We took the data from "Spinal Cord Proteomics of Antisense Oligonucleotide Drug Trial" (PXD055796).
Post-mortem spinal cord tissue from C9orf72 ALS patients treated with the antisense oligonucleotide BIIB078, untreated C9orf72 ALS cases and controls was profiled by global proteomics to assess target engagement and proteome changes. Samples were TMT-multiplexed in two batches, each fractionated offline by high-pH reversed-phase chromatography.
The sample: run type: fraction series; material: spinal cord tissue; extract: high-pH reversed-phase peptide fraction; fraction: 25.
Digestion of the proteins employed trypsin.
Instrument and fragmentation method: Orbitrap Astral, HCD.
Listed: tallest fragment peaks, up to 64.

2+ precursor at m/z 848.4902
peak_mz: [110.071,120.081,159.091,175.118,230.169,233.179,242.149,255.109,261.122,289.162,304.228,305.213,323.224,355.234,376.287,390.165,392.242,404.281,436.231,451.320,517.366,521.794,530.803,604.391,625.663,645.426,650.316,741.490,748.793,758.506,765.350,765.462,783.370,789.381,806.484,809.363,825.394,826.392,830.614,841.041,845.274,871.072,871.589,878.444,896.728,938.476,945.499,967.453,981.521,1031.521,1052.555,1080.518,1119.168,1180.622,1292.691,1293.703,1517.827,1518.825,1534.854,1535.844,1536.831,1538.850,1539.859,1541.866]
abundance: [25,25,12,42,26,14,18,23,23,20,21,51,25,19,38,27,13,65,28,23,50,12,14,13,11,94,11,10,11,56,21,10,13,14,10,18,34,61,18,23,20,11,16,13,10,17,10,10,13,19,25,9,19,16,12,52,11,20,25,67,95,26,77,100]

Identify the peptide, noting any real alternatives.
1. (+304.21)-VLQIIPYEFNR - 99%

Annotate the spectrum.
[(120.081, "immonium F"), (175.118, "y1"), (289.162, "y2"), (305.213, "tag ion"), (355.234, "internal LQI"), (376.287, "a1"), (390.165, "internal PYE"), (404.281, "b1"), (436.231, "y3"), (517.366, "b2"), (645.426, "b3"), (741.490, "b4-NH3"), (758.506, "b4"), (825.394, "y6"), (871.589, "b5"), (938.476, "y7"), (1292.691, "y10")]

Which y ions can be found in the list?
y1, y2, y3, y6, y7 and y10.

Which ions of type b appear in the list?
b1, b2, b3, b4 and b5.

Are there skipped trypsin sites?
There are none.

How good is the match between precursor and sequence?
Since the calculated m/z is 848.4913, the error works out to -1.3 ppm.